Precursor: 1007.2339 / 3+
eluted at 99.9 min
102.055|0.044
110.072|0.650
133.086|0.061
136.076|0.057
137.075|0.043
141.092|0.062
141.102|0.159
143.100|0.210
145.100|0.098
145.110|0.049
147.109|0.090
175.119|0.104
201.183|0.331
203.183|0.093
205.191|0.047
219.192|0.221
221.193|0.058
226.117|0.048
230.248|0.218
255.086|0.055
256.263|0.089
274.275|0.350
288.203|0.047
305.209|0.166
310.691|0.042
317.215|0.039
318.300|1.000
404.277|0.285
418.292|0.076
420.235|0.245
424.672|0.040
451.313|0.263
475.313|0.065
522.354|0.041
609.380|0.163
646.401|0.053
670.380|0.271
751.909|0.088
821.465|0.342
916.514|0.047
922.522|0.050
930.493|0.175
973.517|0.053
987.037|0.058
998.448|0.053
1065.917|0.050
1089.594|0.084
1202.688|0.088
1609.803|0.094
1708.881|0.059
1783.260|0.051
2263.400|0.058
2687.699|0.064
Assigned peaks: 451.313 (y1), 522.354 (y2), 609.380 (y3), 821.465 (y5), 420.235 (b1), 646.401 (b3), 1089.594 (b8), 1202.688 (b9), 670.380 (b10++), 751.909 (b11++), 930.493 (b14++), 987.037 (b15++), 973.517 (b7-NH3), 102.055 (imm. E), 110.072 (imm. H), 136.076 (imm. Y)
Suggested sequence: [iTRAQ8plex]-DILATN[Deamidated]GVIHYIDELLIPDSAK[iTRAQ8plex], fairly confident, 90%
Modifications: an iTRAQ 8-plex tag on the N-terminus, deamidation on N6 and an iTRAQ 8-plex tag on K22; Calculated mass: 3018.6739 Da; Bonds covered: 12 of 21; Taxon: Homo sapiens; Stretches of unproven order: A4-V8, I12-E14, P18-D19

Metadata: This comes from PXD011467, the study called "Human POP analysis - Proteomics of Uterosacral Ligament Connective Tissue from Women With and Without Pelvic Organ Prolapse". Species of origin: Homo sapiens. The sample: material: uterosacral ligament connective tissue. The sample was digested using trypsin. The instrument in this experiment was Q Exactive.